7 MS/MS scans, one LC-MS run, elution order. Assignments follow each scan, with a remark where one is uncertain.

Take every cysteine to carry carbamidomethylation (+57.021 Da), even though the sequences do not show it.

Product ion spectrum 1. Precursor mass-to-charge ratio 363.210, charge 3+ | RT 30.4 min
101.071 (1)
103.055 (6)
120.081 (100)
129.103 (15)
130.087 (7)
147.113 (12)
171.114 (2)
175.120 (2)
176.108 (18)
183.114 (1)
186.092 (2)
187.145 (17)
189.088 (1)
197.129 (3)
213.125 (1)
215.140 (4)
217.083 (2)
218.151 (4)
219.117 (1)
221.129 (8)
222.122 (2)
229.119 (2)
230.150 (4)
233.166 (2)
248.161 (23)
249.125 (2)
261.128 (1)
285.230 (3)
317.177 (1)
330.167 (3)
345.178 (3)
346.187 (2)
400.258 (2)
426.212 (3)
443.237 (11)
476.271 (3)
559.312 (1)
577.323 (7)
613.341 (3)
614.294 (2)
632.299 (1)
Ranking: no reliable match
Observed mass: 1086.608 Da

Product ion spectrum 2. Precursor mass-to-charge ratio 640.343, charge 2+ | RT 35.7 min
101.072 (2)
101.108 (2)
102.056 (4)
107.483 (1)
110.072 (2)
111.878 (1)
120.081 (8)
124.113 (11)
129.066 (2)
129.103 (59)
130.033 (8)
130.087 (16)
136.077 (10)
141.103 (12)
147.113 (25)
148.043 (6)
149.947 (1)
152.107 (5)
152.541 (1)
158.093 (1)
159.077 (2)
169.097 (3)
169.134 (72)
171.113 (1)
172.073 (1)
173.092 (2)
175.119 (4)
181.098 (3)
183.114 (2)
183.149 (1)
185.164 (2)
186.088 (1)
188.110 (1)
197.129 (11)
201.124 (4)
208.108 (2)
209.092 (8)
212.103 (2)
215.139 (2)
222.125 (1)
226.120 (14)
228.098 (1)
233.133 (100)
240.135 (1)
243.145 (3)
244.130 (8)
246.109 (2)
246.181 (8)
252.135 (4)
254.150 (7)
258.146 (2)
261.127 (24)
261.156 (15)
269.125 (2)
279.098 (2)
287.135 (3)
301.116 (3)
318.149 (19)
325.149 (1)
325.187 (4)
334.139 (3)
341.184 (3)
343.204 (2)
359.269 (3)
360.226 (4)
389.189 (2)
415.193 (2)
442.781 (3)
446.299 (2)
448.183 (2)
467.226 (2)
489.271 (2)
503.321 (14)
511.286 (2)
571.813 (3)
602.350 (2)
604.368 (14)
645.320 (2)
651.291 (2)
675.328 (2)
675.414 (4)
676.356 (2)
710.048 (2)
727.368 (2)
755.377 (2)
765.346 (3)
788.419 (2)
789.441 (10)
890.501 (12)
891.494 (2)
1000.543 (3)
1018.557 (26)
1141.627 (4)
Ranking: no reliable match
Observed mass: 1278.671 Da

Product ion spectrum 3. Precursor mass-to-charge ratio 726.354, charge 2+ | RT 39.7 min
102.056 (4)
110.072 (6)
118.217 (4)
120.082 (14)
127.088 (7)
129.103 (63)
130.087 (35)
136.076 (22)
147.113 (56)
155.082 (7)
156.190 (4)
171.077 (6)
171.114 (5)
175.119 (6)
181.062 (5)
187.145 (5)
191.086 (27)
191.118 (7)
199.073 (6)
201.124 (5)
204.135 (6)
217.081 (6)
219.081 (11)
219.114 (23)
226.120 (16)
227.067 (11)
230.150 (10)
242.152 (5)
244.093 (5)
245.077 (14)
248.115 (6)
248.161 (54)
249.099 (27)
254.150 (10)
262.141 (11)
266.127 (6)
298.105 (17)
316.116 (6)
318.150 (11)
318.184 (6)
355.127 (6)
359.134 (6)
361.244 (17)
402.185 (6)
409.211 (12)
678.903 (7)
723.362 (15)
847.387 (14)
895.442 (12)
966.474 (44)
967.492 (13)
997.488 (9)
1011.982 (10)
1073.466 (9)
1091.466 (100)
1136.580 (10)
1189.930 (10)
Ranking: not identified
Observed mass: 1450.693 Da

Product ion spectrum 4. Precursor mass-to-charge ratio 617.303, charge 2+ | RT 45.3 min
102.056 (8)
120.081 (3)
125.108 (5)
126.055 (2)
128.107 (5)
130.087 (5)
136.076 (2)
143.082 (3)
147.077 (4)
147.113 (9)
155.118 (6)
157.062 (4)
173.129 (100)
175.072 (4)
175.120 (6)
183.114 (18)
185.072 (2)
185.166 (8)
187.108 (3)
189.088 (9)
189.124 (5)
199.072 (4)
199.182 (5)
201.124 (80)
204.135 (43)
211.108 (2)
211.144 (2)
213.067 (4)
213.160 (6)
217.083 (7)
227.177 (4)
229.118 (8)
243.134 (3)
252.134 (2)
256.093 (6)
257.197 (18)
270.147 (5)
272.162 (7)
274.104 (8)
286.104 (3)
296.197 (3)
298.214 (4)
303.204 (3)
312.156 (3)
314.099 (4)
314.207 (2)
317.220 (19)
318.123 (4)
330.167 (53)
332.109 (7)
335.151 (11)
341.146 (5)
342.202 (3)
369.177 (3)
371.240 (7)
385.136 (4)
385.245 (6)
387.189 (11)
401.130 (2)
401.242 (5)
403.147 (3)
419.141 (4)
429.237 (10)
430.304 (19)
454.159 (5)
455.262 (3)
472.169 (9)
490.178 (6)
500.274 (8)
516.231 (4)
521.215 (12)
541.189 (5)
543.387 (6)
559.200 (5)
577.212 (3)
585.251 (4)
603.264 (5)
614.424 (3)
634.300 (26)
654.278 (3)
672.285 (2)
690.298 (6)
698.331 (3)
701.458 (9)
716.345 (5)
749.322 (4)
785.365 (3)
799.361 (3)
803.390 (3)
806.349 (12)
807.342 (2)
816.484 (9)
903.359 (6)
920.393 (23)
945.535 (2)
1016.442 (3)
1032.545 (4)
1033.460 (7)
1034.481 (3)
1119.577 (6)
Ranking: none found
Observed mass: 1232.591 Da
Part of the spectrum fits: LSSEDSAILIGK (2+, m/z 616.84): y1 at 147.113, b2 at 201.124, y2 at 204.135, y3 at 317.220, y4 at 430.304, y5 at 543.387, y6 at 614.424, b7 at 690.298, y7 at 701.458, y8 at 816.484

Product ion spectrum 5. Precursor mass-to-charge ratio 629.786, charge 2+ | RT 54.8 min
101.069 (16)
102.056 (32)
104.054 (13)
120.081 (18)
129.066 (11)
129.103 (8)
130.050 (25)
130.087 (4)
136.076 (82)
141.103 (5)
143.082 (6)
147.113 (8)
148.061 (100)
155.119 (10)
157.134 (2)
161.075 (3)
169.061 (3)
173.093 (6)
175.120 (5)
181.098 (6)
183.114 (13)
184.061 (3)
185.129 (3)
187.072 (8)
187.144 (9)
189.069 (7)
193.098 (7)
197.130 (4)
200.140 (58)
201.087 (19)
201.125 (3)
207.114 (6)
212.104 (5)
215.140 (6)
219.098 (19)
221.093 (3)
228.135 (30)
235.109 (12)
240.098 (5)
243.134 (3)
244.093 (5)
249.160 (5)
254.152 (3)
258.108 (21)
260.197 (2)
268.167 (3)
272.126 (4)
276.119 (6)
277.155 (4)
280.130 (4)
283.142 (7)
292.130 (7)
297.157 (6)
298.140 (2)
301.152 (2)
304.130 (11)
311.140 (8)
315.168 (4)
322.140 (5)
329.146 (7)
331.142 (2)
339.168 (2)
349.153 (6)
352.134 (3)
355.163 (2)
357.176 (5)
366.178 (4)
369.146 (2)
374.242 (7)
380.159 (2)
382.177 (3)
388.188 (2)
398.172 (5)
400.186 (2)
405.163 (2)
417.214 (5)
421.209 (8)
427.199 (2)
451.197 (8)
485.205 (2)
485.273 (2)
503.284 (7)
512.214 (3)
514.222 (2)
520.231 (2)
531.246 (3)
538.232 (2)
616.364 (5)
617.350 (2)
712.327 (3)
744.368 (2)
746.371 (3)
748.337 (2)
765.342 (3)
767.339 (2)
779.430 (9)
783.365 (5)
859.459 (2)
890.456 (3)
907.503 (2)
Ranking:
  NLSSFYAAEGAE: 0.95
Calculated mass: 1257.5513 Da
Matched intensity: 66%
Observed mass: 1257.557 Da
Ions assigned: y1 at 148.061, y2 at 219.098, y3 at 276.119, y4 at 405.163, b2 at 228.135, b3 at 315.168, b6 at 712.327, b7 at 783.365, y1-18 at 130.050, y2-18 at 201.087, y3-18 at 258.108, b3-18 at 297.157, b3-17 at 298.140, a2 at 200.140, int. GA at 129.066, int. AA at 143.082, int. EG-18 at 169.061, int. LS-18 at 183.114, int. EG at 187.072, int. LS at 201.125, int. SF-28 at 207.114, int. SF at 235.109, int. AAE at 272.126, int. FY-28 at 283.142, int. SSF-18 at 304.130, int. FY at 311.140, int. SSF at 322.140, int. AAEG at 329.146, int. SFY-18 at 380.159, int. FYA at 382.177, int. SFY at 398.172, int. SSFY at 485.205, imm E at 102.056, imm F at 120.081, imm Y at 136.076
Likely co-fragmented peptide: MGYQYIENLK (2+, m/z 629.81): y1 at 147.113, b2 at 189.069, y2 at 260.197, b3 at 352.134, y3 at 374.242, y4 at 503.284, y5 at 616.364, y6 at 779.430

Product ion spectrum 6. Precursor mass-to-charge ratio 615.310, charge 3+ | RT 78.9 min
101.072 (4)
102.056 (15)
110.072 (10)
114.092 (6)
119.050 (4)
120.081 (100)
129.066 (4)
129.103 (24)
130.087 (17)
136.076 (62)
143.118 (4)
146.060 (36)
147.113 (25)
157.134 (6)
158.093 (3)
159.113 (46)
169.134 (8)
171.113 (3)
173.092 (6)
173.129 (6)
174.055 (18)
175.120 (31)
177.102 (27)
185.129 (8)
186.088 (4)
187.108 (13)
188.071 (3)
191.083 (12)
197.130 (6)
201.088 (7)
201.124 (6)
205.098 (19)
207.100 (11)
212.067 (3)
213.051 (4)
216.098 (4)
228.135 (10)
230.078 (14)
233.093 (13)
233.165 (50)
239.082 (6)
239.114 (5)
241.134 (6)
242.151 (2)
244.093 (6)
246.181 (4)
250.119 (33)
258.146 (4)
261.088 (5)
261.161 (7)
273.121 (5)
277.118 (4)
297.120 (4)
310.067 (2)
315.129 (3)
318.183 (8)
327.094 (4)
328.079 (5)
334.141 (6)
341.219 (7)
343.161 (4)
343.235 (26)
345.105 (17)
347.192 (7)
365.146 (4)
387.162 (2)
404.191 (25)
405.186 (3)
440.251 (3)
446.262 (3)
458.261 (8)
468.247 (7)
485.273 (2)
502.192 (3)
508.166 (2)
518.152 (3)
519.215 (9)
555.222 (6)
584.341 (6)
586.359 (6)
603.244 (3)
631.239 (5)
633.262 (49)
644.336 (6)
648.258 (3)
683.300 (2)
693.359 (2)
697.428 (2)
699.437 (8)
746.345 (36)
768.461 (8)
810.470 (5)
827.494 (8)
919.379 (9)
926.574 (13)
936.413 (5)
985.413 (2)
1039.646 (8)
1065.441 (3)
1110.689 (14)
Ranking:
  SVMSGMEHQAIGVAVAEK: 0.40
Observed mass: 1842.908 Da
Ions assigned: y1 at 147.113, y3 at 347.192, y4 at 446.262, b2 at 187.108, b4 at 405.186, y1-18 at 129.103, y1-17 at 130.087, y2-18 at 258.146, y8-18 at 768.461, a2 at 159.113, imm Q at 101.072, imm E at 102.056, imm H at 110.072

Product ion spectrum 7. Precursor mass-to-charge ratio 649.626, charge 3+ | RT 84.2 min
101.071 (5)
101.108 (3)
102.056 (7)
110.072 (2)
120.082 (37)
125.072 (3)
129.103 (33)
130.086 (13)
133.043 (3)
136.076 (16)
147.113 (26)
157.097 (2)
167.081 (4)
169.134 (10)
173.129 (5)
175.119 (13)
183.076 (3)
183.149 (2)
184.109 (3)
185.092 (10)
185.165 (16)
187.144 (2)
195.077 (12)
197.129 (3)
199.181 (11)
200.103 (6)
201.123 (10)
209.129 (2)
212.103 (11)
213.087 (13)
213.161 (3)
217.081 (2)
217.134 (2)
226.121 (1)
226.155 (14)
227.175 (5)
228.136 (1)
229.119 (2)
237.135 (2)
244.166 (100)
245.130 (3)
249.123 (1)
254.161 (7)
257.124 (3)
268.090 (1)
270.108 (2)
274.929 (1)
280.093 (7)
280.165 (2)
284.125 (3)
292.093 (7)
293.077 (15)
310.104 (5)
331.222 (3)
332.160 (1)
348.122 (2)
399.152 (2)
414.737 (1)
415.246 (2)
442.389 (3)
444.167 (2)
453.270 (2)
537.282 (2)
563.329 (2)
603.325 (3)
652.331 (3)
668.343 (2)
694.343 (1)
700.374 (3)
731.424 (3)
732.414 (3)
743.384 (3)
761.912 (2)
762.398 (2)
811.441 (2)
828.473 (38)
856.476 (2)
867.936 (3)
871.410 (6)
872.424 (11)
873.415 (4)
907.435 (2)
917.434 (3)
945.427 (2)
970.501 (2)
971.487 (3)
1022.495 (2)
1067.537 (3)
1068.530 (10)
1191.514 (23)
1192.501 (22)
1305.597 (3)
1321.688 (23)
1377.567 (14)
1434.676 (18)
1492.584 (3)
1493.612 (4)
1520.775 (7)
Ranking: no confident match
Observed mass: 1945.856 Da

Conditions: enzyme=trypsin. Data were collected on Q Exactive.